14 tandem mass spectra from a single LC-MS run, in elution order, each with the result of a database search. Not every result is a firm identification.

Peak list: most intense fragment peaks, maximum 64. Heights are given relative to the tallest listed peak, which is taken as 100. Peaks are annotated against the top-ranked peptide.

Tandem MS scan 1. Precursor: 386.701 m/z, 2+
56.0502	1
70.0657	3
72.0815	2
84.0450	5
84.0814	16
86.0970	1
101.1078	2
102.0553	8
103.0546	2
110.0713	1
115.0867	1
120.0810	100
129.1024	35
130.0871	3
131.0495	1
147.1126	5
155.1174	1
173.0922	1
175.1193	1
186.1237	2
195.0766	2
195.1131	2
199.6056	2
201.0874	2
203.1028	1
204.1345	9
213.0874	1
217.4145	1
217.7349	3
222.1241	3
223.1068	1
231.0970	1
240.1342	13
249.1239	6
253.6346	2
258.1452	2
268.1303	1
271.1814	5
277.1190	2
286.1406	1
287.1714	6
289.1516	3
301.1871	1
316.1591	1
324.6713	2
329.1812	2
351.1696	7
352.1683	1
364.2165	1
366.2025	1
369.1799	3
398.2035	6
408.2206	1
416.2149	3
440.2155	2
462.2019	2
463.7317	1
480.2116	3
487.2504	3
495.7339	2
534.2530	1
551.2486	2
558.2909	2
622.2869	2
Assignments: y1 +K = 147.1126, y2 +G = 204.1345, y3 +P = 301.1871, y4 +D = 416.2149, y5 +A = 487.2504, y1-18 = 129.1024, y1-17 = 130.0871, y2-18 = 186.1237, y4-18 = 398.2035, y4-18(2+) = 199.6056, a1 = 102.0553, P immonium = 70.0657, K-17 immonium = 84.0814, K immonium = 101.1078
Call: (ac)-SRADPGK 85%
Probably mixed in: FEKEAAEM(ox)GK [z=3] - b2 = 277.1190, y3 = 351.1696, y4 = 480.2116, b4 = 534.2530, y5 = 551.2486, y6 = 622.2869

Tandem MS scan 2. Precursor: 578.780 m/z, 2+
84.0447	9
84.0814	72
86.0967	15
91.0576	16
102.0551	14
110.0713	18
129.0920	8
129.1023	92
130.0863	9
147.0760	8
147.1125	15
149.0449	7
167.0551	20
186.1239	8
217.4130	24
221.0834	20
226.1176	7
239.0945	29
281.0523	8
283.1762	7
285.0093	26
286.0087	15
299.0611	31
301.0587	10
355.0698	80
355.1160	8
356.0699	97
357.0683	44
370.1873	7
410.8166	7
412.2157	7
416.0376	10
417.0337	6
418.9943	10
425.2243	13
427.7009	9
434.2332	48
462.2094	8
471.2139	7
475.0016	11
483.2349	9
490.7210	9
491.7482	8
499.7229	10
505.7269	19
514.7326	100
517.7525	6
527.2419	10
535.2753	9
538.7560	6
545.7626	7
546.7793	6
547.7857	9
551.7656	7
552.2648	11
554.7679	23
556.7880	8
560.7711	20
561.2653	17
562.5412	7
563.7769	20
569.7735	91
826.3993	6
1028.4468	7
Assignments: no ion series assigned
Call: unidentified

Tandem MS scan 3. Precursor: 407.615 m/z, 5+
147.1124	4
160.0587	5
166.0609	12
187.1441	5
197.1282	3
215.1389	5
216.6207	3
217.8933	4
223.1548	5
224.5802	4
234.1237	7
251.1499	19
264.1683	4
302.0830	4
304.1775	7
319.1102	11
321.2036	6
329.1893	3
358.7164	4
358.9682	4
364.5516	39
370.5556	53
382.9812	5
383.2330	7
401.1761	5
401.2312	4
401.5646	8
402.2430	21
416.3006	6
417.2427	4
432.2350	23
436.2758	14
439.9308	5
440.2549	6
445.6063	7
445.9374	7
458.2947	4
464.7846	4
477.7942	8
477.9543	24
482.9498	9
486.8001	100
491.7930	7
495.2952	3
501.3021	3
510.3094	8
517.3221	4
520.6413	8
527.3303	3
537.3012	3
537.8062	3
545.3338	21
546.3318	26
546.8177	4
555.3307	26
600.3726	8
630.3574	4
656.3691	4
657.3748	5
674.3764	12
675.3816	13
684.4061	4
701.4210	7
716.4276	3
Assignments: no ion series assigned
Call: unidentified

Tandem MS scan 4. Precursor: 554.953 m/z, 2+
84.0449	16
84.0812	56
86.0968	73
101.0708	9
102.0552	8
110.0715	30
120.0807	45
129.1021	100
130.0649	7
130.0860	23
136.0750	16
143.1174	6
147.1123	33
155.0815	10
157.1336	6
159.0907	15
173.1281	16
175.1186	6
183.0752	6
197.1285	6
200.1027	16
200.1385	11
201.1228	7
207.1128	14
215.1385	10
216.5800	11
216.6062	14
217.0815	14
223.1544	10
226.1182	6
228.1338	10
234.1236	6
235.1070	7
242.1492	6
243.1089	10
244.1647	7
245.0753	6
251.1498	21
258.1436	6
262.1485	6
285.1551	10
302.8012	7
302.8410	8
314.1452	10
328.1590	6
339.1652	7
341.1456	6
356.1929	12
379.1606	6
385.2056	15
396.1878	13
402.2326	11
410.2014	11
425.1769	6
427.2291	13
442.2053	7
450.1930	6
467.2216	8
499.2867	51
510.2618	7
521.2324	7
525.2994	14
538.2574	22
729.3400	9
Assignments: no ion series assigned
Call: not identified

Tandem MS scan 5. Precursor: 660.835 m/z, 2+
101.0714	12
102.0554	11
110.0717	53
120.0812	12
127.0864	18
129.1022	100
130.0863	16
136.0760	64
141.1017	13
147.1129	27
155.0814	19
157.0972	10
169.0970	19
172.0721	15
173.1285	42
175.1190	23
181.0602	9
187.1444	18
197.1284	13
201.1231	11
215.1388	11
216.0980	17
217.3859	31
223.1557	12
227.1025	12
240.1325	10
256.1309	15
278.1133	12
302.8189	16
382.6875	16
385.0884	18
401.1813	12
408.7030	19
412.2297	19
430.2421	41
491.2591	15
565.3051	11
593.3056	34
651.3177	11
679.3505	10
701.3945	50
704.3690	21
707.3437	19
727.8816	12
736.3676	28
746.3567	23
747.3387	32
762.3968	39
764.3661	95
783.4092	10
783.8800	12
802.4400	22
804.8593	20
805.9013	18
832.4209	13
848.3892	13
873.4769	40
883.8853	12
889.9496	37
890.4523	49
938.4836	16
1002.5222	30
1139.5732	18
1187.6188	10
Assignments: no ion series assigned
Call: unknown
Several fragments fit a peptide of similar m/z: RTATYNGPPASPSLSHEATPLSQTR [z=4] - y1 = 175.1190, b4 = 430.2421, y4 = 491.2591, b5 = 593.3056, y6 = 701.3945, b6 = 707.3437, b7 = 764.3661, y7 = 802.4400, y8 = 873.4769, y9 = 1002.5222, y10 = 1139.5732

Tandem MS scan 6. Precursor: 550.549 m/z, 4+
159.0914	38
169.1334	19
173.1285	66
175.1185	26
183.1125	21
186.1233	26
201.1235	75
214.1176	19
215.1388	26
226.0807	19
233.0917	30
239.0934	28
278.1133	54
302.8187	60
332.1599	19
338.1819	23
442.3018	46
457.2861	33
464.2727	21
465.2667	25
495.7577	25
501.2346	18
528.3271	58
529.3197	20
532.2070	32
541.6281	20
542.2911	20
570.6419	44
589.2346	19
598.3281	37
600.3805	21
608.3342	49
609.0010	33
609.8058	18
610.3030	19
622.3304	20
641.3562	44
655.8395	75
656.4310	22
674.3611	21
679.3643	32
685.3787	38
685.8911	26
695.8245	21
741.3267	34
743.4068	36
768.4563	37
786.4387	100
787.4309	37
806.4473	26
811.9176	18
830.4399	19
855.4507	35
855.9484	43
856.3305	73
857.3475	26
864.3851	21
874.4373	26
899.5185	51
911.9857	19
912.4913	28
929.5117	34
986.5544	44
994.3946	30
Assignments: y4 = 457.2861, y5 +A = 528.3271, y6 +K = 656.4310, y8(2+) +SW = 465.2667, y12(2+) = 685.8911, y13(2+) +D = 743.4068, y14(3+) +H = 541.6281, y15(2+) +S = 855.4507, y15(3+) = 570.6419, y16(2+) +I = 911.9857, y16(3+) = 608.3342, y17(3+) +V = 641.3562, y18(3+) +N = 679.3643, b2 +YN = 278.1133, y2-18 = 186.1233, y8-17 = 912.4913, internal ISH = 338.1819, W immonium = 159.0914, y15(2+) 13C = 855.9484
Call: YNVISHDSIQISWKAPRGK 98%

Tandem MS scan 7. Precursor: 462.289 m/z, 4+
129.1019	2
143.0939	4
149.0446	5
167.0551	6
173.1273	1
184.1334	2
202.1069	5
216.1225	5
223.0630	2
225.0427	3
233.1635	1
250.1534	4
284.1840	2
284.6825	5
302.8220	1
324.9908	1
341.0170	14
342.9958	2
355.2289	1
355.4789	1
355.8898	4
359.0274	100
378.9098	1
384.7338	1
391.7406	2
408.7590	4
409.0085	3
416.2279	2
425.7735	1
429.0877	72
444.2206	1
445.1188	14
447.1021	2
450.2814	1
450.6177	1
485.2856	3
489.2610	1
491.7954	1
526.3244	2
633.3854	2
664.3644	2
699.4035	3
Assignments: no ion series assigned
Call: not identified

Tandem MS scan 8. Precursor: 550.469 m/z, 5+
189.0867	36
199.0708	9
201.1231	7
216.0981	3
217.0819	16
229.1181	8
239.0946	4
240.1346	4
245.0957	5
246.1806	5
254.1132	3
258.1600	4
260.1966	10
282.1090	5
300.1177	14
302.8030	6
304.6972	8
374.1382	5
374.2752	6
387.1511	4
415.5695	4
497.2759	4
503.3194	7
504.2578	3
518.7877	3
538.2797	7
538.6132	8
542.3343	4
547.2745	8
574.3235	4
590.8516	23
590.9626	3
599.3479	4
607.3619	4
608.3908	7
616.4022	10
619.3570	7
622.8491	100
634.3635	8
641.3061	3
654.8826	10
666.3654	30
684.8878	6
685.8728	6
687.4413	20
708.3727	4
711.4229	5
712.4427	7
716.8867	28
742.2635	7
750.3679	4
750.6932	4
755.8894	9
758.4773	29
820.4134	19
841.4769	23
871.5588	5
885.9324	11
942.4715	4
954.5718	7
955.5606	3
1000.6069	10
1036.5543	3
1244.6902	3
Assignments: no ion series assigned
Call: not identified
Several fragments fit a peptide of similar m/z: DTTSPM(ox)ELAALEKVK [z=3] - b2 = 217.0819, y2 = 246.1806, y3 = 374.2752, y4 = 503.3194, y5 = 616.4022, y6 = 687.4413, y7 = 758.4773, y8 = 871.5588, y9 = 1000.6069, y11 = 1244.6902

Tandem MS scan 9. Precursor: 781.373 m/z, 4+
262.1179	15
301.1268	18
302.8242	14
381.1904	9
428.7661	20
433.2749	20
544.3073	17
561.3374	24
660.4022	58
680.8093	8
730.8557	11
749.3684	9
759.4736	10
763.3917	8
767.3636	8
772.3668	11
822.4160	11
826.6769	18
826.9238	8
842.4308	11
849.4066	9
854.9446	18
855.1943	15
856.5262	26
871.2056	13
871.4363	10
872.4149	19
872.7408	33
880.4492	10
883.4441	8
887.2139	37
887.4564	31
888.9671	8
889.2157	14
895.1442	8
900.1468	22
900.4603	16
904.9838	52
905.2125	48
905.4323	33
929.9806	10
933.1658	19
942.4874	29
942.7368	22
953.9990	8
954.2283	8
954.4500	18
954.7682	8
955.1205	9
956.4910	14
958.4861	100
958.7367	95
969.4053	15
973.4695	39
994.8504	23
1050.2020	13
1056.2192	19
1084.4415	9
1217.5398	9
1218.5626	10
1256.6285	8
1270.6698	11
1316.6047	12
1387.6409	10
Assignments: no ion series assigned
Call: no peptide assigned

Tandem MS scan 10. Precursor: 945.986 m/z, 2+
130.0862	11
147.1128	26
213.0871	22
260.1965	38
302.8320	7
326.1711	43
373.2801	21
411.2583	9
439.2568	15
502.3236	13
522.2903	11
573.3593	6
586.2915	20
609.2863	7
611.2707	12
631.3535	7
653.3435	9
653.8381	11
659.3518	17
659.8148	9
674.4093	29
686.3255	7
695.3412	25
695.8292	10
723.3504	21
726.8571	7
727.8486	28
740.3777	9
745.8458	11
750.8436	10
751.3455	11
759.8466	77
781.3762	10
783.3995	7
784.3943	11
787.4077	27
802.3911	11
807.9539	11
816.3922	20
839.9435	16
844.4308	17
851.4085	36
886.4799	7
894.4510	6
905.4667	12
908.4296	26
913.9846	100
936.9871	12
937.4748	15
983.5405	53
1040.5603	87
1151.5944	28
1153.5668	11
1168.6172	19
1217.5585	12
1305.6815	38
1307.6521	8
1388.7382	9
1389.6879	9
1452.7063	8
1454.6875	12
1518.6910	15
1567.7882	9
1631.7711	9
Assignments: y1 +K = 147.1128, y11 = 1305.6815, y11(2+) = 653.3435, y12 +M(ox) = 1452.7063, y12(2+) = 726.8571, y13(2+) +L = 783.3995, y14(2+) +L = 839.9435, b2 +DP = 213.0871, b3 +L = 326.1711, b4 +L = 439.2568, b5 +M(ox) = 586.2915, y1-17 = 130.0862, b5-64 = 522.2903, a4 = 411.2583, prec-64(2+) = 913.9846, prec-18(2+) = 936.9871, prec-17(2+) = 937.4748
Call: DPLLM(ox)EVSRLQDSIMK 35% or DPLLM(ox)EVSRLQDSMIK 25%
These differ by one swap of neighbours.

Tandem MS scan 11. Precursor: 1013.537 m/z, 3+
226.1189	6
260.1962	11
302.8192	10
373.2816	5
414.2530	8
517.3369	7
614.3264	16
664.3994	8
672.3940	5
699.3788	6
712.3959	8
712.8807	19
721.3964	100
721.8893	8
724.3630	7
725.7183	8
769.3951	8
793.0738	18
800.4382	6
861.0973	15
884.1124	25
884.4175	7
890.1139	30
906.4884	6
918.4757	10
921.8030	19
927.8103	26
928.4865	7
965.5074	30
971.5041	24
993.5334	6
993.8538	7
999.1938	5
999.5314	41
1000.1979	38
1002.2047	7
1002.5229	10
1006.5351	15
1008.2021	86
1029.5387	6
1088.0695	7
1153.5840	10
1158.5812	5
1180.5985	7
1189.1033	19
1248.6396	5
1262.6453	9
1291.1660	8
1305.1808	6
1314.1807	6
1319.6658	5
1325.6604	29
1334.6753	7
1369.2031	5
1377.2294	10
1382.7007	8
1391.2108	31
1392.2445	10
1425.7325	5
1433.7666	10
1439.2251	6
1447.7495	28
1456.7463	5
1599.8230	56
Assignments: no ion series assigned
Call: none found

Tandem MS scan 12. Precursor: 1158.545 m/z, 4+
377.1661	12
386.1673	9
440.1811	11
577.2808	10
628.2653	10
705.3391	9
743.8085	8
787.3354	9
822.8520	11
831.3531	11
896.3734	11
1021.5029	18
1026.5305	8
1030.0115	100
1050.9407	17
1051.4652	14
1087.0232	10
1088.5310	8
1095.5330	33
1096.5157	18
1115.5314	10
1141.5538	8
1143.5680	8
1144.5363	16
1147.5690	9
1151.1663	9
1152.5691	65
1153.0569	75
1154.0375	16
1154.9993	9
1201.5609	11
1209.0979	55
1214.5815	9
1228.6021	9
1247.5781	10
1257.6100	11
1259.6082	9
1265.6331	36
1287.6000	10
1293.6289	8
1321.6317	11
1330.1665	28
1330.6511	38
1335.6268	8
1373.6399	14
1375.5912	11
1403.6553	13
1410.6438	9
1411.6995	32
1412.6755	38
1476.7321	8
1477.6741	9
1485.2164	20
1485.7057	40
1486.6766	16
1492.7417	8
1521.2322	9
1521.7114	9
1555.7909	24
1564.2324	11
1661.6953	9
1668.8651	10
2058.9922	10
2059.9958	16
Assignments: no ion series assigned
Call: none found

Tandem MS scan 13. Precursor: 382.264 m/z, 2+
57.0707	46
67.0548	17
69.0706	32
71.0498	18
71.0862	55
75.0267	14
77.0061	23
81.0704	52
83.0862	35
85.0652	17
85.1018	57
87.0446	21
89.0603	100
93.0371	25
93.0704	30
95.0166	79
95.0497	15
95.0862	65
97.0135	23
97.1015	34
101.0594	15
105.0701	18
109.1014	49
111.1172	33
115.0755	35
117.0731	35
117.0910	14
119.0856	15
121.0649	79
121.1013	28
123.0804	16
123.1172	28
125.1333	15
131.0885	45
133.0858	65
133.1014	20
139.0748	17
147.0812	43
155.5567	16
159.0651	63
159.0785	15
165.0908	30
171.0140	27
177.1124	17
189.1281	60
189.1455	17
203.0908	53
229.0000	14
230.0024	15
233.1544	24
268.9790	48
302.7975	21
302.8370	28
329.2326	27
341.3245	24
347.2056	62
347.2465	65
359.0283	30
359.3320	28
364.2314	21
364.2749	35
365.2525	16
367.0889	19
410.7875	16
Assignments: no ion series assigned
Call: unknown

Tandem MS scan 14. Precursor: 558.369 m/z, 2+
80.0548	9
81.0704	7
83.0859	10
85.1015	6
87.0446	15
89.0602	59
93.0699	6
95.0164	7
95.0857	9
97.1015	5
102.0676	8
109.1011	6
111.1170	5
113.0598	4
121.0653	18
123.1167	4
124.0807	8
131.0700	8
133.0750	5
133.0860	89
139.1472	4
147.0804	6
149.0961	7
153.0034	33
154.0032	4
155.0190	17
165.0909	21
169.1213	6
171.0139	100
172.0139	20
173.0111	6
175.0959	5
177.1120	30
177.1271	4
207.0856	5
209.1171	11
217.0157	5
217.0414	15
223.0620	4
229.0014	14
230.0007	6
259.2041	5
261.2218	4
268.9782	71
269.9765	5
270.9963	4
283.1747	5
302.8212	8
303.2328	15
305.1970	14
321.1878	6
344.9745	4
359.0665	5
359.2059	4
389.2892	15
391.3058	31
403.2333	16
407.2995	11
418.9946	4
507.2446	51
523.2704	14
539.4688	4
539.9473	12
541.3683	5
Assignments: no ion series assigned
Call: none found

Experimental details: The sample under study is from Mus musculus. The study asks which proteins bind ARAF in NRAS-mutated mouse melanoma cells. Endogenous ARAF was immunoprecipitated from ARAF-only cells (BRAF and CRAF double knockout, 5 replicates) and from control cells with shRNA knockdown of ARAF (4 replicates). The immune complexes were compared by label-free quantitative LC-MS/MS. Sample details: strain: NRAS-mutated mouse melanoma cells; material: cultured melanoma cells; medium: HAM F-12 with 10% fetal bovine serum; extract: anti-ARAF immunoprecipitation, on-bead tryptic digest. Protease for the digest: trypsin. The measurements used Q Exactive HF-X as the mass spectrometer and HCD for fragmentation.